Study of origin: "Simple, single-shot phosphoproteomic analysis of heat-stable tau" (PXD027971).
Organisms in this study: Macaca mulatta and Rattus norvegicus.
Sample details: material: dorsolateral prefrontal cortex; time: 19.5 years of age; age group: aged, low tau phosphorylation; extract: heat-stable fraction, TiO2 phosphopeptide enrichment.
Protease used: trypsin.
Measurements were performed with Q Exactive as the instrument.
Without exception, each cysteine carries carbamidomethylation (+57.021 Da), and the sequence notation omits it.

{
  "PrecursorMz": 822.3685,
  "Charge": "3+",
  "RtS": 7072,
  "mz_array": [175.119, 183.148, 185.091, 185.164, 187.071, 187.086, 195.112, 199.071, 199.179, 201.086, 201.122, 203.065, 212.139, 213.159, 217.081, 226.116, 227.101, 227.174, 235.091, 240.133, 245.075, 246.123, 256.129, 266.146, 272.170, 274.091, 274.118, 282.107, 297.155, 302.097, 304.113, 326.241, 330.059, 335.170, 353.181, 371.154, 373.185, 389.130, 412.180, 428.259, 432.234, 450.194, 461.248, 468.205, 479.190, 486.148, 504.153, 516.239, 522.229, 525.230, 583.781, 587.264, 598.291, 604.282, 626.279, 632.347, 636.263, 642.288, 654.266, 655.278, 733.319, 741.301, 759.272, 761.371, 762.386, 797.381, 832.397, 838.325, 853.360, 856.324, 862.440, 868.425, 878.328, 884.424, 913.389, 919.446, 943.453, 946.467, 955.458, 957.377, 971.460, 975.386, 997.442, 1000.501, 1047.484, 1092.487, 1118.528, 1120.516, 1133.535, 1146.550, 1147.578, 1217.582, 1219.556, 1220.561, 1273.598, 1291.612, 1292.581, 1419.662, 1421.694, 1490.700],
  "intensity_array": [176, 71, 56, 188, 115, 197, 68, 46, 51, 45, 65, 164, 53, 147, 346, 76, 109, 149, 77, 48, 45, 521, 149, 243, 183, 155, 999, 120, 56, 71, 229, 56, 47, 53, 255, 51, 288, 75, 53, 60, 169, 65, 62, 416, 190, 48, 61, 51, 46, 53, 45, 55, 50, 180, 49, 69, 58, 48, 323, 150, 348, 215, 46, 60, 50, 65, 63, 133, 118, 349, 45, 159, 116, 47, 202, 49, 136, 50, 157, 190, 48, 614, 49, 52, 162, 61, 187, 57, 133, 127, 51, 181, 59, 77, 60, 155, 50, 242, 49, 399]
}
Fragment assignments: y2 +DT (235.091), y9 (878.328), y10 +P (975.386), b2 +SW (274.118), b3 +V (373.185), b9 (1133.535), b10 +S (1220.561), b11 +A (1291.612), b12 +Q (1419.662), b13 +A (1490.700), y2-H2O (217.081), y3-H2O (304.113), y10-H2O (957.377), y18-NH3++ (913.389), b11-H2O (1273.598), a2 (246.123), internal PAS (256.129), internal APP (266.146), internal QAP (297.155), internal DGE (302.097), internal PPAS (353.181), internal PASD (371.154), internal SDGE (389.130), internal YSAQ (450.194), internal PPASD (468.205), internal PPASDG (525.230), internal PLHYS (598.291)
Call: SWVYSPLHYSAQAPPASDGESDT, 90%
Modified residues: none | Mass error: +0.7 ppm | Share of listed intensity explained: 45% | Order not fixed by the main ion series: S1-W2, Y4-Y9, P15-S21, D22-T23